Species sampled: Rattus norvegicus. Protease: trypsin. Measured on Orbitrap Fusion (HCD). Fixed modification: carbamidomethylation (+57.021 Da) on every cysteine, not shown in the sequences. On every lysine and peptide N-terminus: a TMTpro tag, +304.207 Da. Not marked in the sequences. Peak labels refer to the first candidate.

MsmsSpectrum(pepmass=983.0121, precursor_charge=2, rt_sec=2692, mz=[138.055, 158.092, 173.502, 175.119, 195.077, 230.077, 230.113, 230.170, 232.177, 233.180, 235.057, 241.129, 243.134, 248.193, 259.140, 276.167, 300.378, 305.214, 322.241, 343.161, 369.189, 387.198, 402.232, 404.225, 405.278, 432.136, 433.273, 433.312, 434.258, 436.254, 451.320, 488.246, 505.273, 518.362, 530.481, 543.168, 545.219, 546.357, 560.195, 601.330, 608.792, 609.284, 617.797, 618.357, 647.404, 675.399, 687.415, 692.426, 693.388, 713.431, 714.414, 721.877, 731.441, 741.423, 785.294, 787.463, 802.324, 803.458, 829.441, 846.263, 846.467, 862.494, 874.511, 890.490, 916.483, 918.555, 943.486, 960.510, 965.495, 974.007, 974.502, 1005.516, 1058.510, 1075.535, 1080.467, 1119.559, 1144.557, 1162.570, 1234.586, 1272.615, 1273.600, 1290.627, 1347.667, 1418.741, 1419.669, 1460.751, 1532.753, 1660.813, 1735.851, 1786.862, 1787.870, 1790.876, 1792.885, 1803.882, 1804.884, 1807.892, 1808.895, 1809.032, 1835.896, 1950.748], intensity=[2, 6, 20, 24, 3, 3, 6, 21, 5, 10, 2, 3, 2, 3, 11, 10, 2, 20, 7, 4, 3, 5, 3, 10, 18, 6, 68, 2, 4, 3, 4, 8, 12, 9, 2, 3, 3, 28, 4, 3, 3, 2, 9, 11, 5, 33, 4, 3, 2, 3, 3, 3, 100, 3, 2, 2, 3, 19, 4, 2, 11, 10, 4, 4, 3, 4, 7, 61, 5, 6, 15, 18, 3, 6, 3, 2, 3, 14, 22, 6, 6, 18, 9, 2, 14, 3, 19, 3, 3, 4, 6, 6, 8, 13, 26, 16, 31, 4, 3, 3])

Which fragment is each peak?
175.119,y(1)
276.167,y(2)
404.225,y(3)
505.273,y(4)
618.357,y(5)
731.441,y(6)
846.467,y(7)
960.510,y(8)
1075.535,y(9)
1162.570,y(10)
1290.627,y(11)
1419.669,y(12)
1532.753,y(13)
433.273,b(1)
546.357,b(2)
675.399,b(3)
803.458,b(4)
890.490,b(5)
1005.516,b(6)
1119.559,b(7)
1234.586,b(8)
1347.667,b(9)
1460.751,b(10)
158.092,y(1)-NH3
259.140,y(2)-NH3
387.198,y(3)-NH3
488.246,y(4)-NH3
601.330,y(5)-NH3
713.431,y(6)-H2O
714.414,y(6)-NH3
829.441,y(7)-NH3
943.486,y(8)-NH3
1058.510,y(9)-NH3
1144.557,y(10)-H2O
1272.615,y(11)-H2O
1273.600,y(11)-NH3
405.278,a(1)
518.362,a(2)
647.404,a(3)
862.494,a(5)
974.007,parent-H2O^2
974.502,parent-NH3^2
230.077,int(DN)
230.113,int(TQ)
243.134,int(LE)
343.161,int(NDL)
432.136,int(SDND)
305.214,cleaved tag

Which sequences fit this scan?
QLEQSDNDLLTQTR (99%)

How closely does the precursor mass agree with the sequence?
Theoretical m/z 983.0140; mass error -2.0 ppm.

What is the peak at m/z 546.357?
What appears at m/z 546.357 is b(2), namely the first 2 residues (QL), charge 1+.